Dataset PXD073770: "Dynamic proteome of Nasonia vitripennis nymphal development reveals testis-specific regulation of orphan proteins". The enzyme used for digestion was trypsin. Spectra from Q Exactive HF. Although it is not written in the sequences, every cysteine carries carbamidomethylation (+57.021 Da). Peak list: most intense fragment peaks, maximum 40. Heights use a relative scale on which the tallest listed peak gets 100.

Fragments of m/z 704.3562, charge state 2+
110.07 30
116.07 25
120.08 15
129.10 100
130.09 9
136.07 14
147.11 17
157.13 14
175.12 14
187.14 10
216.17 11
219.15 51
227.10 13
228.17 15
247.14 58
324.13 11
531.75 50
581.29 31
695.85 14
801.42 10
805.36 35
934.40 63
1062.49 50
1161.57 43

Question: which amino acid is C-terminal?
R, arginine.

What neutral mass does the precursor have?
Computed: 1406.698 Da. Method: (m/z − 1.00728) × 2.

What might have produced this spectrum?
FVVKENCELNR (prob. 0.99)

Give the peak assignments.
120.08: imm. F
175.12: y1
219.15: a2
228.17: internal VK
247.14: b2
531.75: y8²⁺
581.29: y9²⁺
695.85: precursor-NH3²⁺
805.36: y6
934.40: y7
1062.49: y8
1161.57: y9

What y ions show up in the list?
y1, y6, y7, y8 and y9.

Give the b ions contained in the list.
b2.

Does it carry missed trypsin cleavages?
missed=1; after K4.

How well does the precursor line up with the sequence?
m/z (calc) = 704.3561; error = +0.2 ppm.